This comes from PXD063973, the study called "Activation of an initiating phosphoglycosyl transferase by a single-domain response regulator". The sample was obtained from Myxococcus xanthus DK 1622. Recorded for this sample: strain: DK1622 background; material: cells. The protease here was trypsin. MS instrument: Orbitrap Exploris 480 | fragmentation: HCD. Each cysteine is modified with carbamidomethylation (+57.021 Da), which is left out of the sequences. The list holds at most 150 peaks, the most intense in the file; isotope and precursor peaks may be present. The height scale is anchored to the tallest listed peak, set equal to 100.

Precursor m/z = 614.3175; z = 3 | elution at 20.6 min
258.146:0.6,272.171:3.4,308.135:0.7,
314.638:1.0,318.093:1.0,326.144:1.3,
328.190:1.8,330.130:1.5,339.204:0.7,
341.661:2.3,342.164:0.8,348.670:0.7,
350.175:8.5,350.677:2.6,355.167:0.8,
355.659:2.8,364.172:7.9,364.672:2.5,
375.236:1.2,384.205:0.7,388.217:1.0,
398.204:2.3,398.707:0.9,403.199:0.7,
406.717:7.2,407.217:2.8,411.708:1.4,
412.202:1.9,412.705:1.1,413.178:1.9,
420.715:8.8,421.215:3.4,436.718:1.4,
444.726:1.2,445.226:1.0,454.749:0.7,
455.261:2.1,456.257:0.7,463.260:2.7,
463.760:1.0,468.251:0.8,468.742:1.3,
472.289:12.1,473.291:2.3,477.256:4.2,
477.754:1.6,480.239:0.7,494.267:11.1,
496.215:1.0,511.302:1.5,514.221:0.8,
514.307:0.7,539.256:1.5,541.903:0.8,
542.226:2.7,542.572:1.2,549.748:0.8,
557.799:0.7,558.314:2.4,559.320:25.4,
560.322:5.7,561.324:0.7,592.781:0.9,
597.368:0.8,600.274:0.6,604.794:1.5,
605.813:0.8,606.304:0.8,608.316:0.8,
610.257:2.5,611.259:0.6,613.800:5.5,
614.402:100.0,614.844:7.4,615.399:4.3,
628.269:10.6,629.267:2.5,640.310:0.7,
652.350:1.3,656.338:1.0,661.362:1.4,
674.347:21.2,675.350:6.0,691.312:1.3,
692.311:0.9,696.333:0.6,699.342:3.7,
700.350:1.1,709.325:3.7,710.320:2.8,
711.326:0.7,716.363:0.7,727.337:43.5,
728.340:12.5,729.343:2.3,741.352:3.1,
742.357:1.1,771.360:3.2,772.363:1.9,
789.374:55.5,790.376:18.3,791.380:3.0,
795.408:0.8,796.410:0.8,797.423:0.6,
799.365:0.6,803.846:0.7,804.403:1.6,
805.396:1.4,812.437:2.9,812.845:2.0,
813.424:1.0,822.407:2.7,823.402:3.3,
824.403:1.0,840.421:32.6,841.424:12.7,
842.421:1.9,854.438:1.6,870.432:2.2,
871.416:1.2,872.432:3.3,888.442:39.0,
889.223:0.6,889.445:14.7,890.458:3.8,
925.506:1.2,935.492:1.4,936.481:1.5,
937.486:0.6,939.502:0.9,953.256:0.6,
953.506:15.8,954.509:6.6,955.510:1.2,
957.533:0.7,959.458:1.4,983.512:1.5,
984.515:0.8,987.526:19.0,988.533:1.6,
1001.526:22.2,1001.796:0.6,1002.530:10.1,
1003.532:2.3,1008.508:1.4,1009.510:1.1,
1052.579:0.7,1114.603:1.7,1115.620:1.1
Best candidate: STHSTNVLLVDDSPTVR
Posterior probability: 99%
Molecular formula: C77H129N23O29 | Error: -1.1 ppm | Intensity explained: 65% | Cleavages seen: 12 of 16 | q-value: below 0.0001 | Source protein: Chemotaxis protein CheY (MXAN_6033, Q1CZK5) | Protein positions: 2-18 | Species: Myxococcus xanthus | Order not shown by the fragments: S1-H3, T15-R17
Matched peaks:
308.135,b3-18
314.638,b6^2+
318.093,internal-DDS
326.144,b3
328.190,internal-LVD
330.130,internal-VDD
355.167,b7-18^2+
355.659,b7-17^2+
364.172,b7^2+
364.672,b7^2+ 13C
375.236,y3
411.708,b8-18^2+
412.202,b8-17^2+
412.705,b8-17^2+ 13C
413.178,b4
420.715,b8^2+
421.215,b8^2+ 13C
444.726,y8^2+
445.226,y8^2+ 13C
455.261,y4-17
468.251,b9-18^2+
468.742,b9-17^2+
472.289,y4
473.291,y4 13C
477.256,b9^2+
477.754,b9^2+ 13C
496.215,b5-18
514.221,b5
559.320,y5
560.322,y5 13C
561.324,y5 13C2
600.274,a6
608.316,p-18^3+
610.257,b6-18
611.259,b6-18 13C
628.269,b6
629.267,b6 13C
656.338,y6-18
674.347,y6
675.350,y6 13C
699.342,a7
700.350,a7 13C
709.325,b7-18
727.337,b7
728.340,b7 13C
729.343,b7 13C2
771.360,y7-18
772.363,y7-18 13C
789.374,y7
790.376,y7 13C
791.380,y7 13C2
822.407,b8-18
823.402,b8-17
824.403,b8-17 13C
840.421,b8
841.424,b8 13C
842.421,b8 13C2
870.432,y8-18
871.416,y8-17
888.442,y8
889.445,y8 13C
925.506,a9
935.492,b9-18
936.481,b9-17
937.486,b9-17 13C
953.506,b9
954.509,b9 13C
955.510,b9 13C2
983.512,y9-18
984.515,y9-18 13C
1001.526,y9
1002.530,y9 13C
1003.532,y9 13C2
1052.579,b10
1114.603,y10